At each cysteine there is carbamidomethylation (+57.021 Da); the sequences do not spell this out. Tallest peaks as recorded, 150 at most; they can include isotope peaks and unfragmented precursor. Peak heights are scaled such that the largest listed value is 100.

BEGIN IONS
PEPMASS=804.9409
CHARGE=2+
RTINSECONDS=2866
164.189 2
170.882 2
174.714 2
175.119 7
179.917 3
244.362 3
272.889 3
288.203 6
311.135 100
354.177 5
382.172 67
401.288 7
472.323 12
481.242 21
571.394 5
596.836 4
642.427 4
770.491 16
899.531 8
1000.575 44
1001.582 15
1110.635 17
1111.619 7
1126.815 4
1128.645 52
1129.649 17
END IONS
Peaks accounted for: 175.119: y1 | 288.203: y2 | 401.288: y3 | 472.323: y4 | 571.394: y5 | 642.427: y6 | 770.491: y7 | 899.531: y8 | 1000.575: y9 | 1128.645: y10 | 311.135: b3 | 382.172: b4 | 481.242: b5 | 1110.635: y10-H2O | 1111.619: y10-NH3 | 354.177: a4 | 1001.582: y9 isotope | 1129.649: y10 isotope
Best match: (pyro)-QAQAVQTEQAVALLR (almost certain)
Precursor error: +2.6 ppm
Bonds covered: 12 of 14
Organism: Homo sapiens
Precursor neutral mass: 1607.867 Da
Order not fixed by the main ion series: Q1-Q3

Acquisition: Origin (species): Homo sapiens. Acquired with HCD fragmentation.